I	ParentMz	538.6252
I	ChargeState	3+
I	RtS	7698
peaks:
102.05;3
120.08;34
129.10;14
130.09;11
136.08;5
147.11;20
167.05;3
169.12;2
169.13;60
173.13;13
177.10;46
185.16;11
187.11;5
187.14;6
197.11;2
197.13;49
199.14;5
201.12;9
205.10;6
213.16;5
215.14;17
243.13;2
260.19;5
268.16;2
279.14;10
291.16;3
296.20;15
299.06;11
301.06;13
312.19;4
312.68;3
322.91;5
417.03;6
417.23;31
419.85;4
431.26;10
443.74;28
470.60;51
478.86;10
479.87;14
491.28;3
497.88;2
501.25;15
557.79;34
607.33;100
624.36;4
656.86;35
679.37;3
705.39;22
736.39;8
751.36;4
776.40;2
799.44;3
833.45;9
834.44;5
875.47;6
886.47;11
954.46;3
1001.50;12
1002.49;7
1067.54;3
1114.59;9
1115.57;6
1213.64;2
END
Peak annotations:
y1 147.11
y2 260.19
y4 431.26
y7 799.44
y8 886.47
y8++ 443.74
y9 1001.50
y9++ 501.25
y10 1114.59
y10++ 557.79
y11 1213.64
y11++ 607.33
y12++ 656.86
y13++ 705.39
y13+++ 470.60
b2 205.10
y1-H2O 129.10
y1-NH3 130.09
a2 177.10
internal PV-CO 169.13
internal VL-CO 185.16
internal PV 197.13
internal VV 199.14
internal VL 213.16
internal PVV 296.20
immonium F 120.08
Sequence: GFPVVLDSPRDGNLK
Assignment confidence: 99%
Precursor mass error: -2.2 ppm
Intensity explained: 71%
Bond coverage: 10 of 14
From protein: Protein-arginine deiminase type-2 (PADI2, Q9Y2J8)
Protein positions: 364-378
Order taken from the database: G1-F2, P9-D11, G12-N13

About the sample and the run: Sampled organism(s): Homo sapiens. Recorded for this sample: material: colorectal tissue, microdissected cells (FFPE); clinical group: normal mucosa. Digestion protease: trypsin. Tandem mass spectra were obtained by HCD.